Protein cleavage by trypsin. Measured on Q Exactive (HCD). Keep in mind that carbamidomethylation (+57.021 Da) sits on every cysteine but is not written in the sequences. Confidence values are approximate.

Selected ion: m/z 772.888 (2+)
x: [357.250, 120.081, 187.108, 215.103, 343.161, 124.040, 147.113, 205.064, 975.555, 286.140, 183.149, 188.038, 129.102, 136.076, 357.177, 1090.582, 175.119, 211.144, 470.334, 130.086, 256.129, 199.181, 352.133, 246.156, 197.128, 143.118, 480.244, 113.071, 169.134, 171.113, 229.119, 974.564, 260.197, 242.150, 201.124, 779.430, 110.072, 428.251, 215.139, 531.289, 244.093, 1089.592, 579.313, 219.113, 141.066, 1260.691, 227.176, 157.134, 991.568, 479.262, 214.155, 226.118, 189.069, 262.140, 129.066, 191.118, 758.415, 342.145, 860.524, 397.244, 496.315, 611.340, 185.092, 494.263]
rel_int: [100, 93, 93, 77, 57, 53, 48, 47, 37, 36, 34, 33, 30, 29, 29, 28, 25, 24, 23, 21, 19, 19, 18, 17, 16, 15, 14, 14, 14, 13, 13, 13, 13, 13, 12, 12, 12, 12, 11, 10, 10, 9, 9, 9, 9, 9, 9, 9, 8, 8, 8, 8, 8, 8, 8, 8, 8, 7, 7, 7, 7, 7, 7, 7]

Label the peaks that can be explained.
- 147.113: y1
- 260.197: y2
- 357.250: y3
- 470.334: y4
- 860.524: y7
- 991.568: y8
- 205.064: b2
- 352.133: b3
- 129.102: y1-H2O
- 130.086: y1-NH3
- 141.066: b2-CH4SO
- 120.081: immonium F
- 136.076: immonium Y

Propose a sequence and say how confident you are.
GM[Oxidation]FAMMNYLLPLK
Confidence in the match: almost certain, 98%

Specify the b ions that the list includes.
b2 and b3.